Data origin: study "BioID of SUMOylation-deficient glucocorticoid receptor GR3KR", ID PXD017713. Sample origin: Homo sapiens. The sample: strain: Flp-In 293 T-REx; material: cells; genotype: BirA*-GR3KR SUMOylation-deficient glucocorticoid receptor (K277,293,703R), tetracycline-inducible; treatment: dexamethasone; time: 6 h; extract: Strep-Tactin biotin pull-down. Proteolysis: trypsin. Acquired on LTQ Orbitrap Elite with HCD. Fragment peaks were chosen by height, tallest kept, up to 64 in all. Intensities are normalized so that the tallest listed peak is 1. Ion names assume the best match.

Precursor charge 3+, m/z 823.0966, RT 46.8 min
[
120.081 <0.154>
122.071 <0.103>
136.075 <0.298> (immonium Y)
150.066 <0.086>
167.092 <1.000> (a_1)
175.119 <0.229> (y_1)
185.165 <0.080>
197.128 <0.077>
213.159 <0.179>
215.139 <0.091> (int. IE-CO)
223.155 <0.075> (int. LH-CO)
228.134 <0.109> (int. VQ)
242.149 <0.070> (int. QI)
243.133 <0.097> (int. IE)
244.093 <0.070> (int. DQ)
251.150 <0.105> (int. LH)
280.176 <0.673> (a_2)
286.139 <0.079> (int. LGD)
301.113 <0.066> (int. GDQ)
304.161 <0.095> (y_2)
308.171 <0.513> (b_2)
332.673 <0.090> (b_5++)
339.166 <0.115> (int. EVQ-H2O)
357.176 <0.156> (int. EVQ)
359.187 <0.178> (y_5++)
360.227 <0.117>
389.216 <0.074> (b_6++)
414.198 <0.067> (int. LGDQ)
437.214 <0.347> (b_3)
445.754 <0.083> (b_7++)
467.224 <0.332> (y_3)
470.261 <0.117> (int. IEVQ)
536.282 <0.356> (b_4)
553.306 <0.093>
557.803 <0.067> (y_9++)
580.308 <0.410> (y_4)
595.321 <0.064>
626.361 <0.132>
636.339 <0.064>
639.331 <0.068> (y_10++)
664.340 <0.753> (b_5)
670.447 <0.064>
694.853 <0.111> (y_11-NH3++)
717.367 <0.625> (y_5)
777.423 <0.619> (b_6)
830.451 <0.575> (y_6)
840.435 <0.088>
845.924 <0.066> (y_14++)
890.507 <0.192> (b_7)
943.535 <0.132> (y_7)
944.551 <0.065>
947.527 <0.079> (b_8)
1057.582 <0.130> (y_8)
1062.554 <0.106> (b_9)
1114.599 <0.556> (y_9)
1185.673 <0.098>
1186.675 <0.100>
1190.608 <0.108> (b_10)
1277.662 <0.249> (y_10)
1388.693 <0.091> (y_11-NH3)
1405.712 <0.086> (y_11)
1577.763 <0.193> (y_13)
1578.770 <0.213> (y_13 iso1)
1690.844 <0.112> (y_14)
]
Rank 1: H[Carbamidomethyl]IEVQILGDQYGNILHLYER
Certainty: speculative
Alternatives: [Carbamidomethyl]-HIEVQILGDQYGNILHLYER, speculative
Same sequence; the site is what is uncertain.
Neutral mass: 2466.268 Da